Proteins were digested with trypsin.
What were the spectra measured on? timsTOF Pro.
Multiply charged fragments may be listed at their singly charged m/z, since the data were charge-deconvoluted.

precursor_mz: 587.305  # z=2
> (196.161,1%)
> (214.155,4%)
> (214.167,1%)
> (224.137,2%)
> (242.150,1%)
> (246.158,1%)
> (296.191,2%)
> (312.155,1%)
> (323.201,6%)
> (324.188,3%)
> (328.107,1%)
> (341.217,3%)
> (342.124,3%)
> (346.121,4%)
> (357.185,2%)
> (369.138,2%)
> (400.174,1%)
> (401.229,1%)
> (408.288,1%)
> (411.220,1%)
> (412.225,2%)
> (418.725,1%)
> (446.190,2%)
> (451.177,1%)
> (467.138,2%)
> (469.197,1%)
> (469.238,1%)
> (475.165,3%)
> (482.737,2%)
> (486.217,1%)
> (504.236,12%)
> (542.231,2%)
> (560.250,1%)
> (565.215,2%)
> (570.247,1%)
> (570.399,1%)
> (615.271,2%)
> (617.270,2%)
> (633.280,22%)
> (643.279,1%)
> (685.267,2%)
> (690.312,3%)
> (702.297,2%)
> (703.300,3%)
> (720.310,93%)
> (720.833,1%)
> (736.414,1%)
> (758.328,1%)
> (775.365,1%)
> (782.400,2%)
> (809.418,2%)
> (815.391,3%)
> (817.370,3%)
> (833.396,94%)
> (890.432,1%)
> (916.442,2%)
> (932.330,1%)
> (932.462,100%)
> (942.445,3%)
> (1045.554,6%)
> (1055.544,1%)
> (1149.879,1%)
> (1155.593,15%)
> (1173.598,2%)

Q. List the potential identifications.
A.
1. QIVLSEEEAR	0.99

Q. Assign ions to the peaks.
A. 246.158 is y2; 504.236 is y4; 633.280 is y5; 720.310 is y6; 833.396 is y7; 932.462 is y8; 1045.554 is y9; 242.150 is b2; 341.217 is b3; 357.185 is y3-H2O; 615.271 is y5-H2O; 702.297 is y6-H2O; 815.391 is y7-H2O; 224.137 is b2-H2O; 324.188 is b3-NH3; 782.400 is b7-NH3; 214.155 is a2; 1173.598 is precursor; 346.121 is SEE internal; 475.165 is SEEE internal

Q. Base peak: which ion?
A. The ion y8 accounts for m/z 932.462: the last 8 residues (VLSEEEAR), charge 1+.